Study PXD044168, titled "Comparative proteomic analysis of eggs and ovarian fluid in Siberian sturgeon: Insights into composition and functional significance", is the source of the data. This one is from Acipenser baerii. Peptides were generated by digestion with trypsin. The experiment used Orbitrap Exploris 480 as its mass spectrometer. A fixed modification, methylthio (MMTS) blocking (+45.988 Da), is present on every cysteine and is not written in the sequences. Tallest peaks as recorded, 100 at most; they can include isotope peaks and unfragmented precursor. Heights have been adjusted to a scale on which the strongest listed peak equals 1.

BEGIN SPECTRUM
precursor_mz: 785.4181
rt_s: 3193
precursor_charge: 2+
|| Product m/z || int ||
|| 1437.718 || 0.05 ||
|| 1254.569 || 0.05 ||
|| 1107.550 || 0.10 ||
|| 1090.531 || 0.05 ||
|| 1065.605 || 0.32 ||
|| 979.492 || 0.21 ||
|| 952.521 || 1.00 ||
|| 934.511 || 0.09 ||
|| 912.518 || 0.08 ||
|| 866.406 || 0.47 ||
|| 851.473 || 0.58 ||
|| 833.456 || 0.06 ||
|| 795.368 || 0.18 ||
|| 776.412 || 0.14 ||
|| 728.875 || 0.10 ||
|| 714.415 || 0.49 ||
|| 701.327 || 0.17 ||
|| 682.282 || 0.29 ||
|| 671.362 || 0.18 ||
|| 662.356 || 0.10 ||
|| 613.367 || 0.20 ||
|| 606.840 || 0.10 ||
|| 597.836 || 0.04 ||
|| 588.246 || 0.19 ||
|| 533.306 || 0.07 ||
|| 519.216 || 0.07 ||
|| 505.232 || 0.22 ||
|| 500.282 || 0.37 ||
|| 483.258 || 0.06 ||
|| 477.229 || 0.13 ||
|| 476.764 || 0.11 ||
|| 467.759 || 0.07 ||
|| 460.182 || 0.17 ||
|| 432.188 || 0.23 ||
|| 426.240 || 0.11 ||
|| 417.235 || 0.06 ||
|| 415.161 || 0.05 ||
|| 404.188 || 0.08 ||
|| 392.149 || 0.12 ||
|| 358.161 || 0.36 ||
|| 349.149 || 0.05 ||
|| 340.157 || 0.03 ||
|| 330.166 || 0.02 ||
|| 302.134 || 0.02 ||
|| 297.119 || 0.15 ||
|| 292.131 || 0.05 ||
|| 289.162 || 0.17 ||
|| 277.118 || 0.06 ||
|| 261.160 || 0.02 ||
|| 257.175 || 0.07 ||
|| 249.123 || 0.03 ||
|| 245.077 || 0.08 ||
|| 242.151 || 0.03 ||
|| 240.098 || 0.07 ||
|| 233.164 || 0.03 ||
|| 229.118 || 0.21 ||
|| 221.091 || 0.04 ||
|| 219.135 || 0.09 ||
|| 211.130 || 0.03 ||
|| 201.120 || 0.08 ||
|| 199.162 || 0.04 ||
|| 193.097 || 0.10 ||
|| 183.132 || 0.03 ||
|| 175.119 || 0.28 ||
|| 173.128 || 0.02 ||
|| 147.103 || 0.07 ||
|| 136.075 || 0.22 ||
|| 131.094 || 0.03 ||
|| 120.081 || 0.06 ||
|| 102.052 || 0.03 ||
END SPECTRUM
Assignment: LDEFITHTLPLDR
P(correct): 0.99
Alternative assignments: none in contention
PTMs: none | Molecular formula: C71H112N18O22 | Precursor mass error: +1.1 ppm | Backbone bonds with an ion: 10 of 12 | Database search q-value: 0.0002 | Precursor neutral mass: 1568.822 Da | Stretches of unproven order: P10-D12
Matched peaks:
  175.119 y_1
  500.282 y_4
  613.367 y_5
  714.415 y_6
  851.473 y_7
  426.240 y_7(2+)
  952.521 y_8
  476.764 y_8(2+)
  1065.605 y_9
  533.306 y_9(2+)
  606.840 y_10(2+)
  671.362 y_11(2+)
  728.875 y_12(2+)
  229.118 b_2
  358.161 b_3
  505.232 b_4
  483.258 y_4-NH3
  833.456 y_7-H2O
  417.235 y_7-H2O(2+)
  934.511 y_8-H2O
  467.759 y_8-H2O(2+)
  597.836 y_10-H2O(2+)
  662.356 y_11-H2O(2+)
  330.166 a_3
  776.412 p-H2O(2+)
  233.164 int FI-CO
  245.077 int DE
  249.123 int EF-CO
  261.160 int FI
  277.118 int EF
  120.081 immonium F